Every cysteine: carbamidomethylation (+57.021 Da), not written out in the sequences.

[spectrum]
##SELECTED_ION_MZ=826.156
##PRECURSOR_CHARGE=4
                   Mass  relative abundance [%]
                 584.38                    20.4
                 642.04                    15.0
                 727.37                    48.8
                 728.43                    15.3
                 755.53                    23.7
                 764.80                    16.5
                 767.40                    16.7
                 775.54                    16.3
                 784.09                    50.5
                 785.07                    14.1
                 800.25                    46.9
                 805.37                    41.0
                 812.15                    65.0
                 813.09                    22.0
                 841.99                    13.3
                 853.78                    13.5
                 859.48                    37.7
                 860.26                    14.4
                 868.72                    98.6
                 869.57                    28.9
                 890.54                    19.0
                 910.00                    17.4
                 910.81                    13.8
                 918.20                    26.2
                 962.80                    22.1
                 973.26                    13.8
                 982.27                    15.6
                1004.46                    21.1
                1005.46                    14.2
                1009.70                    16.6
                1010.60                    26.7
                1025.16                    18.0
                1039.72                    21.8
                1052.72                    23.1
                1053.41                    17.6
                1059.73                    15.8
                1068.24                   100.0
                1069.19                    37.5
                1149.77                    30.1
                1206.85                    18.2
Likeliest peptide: HFDDLVYNYGDQVLINLINHTGGEGQLEK - near certain
Formula: C147H221N39O48
Calculated monoisotopic mass: 3300.6051 Da
Bond coverage: 13 of 28
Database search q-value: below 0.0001
Residues the ladder does not order: H1-V6, N16-L17, I18-L27
Ion assignments:
584.38  b9 2+
642.04  y12 2+
727.37  b6
728.43  b6 M+1
755.53  y14 2+
784.09  b13 2+
812.15  y15 2+
859.48  y23 3+ or y16-H2O 2+
868.72  y16 2+
890.54  b7
918.20  y17 2+
982.27  y18 2+
1004.46  b8
1005.46  b8 M+1
1009.70  b27 3+
1010.60  b17 2+
1039.72  y19 2+
1052.72  b28 3+
1068.24  y20 2+
1149.77  y21 2+
1206.85  y22 2+

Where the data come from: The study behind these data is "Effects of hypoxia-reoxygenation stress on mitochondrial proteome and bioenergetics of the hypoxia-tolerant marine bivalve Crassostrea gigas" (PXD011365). Material from Magallana gigas was analysed. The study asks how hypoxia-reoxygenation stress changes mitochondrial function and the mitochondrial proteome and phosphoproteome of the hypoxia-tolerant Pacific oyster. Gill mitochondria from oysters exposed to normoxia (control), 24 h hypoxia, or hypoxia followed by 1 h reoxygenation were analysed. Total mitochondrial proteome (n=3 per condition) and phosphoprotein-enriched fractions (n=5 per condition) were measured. Recorded for this sample: material: gill mitochondria; extract: phosphoprotein-enriched mitochondrial proteins. The digesting enzyme was trypsin. Fragments were measured at unit resolution, so match them within 0.5 m/z.